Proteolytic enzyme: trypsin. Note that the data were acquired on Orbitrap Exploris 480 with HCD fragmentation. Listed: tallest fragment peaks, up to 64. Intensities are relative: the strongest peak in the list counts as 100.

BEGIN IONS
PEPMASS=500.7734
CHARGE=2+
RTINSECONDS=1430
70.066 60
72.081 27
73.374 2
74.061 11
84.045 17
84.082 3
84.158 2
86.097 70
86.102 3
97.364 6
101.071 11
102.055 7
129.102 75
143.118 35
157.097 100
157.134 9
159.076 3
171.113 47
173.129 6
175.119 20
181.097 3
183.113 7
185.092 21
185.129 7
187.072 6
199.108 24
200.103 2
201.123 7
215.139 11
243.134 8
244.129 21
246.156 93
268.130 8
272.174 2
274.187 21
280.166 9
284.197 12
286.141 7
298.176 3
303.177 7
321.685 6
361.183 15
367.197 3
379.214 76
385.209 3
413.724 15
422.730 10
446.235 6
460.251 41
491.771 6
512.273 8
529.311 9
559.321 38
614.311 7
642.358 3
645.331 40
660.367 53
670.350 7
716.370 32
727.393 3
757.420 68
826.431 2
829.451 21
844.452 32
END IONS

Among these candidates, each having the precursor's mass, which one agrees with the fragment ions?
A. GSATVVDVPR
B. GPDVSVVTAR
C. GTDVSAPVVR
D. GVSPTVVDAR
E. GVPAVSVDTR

GVSPTVVDAR (D). Matched b and y ion counts: 3 for A, 3 for B, 4 for C, 14 for D and 5 for E.

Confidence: very high
Fragment matches: 70.066 imm(P) | 72.081 imm(V) | 74.061 imm(T) | 129.102 a2 | 157.097 b2 | 159.076 int(DA-CO) | 171.113 int(PT-CO) | 173.129 int(TV-CO) | 175.119 y1 | 181.097 int(PT-H2O) | 183.113 int(TV-H2O) | 185.092 int(SP) | 187.072 int(DA) | 199.108 int(PT) | 201.123 int(TV) | 244.129 b3 | 246.156 y2 | 268.130 int(SPT-H2O) | 280.166 y5++ | 286.141 int(SPT) | 298.176 int(PTV) | 321.685 y6-H2O++ | 361.183 y3 | 379.214 y7++ | 385.209 int(VSPT) | 413.724 y8-H2O++ | 422.730 y8++ | 460.251 y4 | 491.771 prec-H2O++ | 512.273 int(PTVVD) | 559.321 y5 | 642.358 y6-H2O | 660.367 y6 | 757.420 y7 | 826.431 b9 | 844.452 y8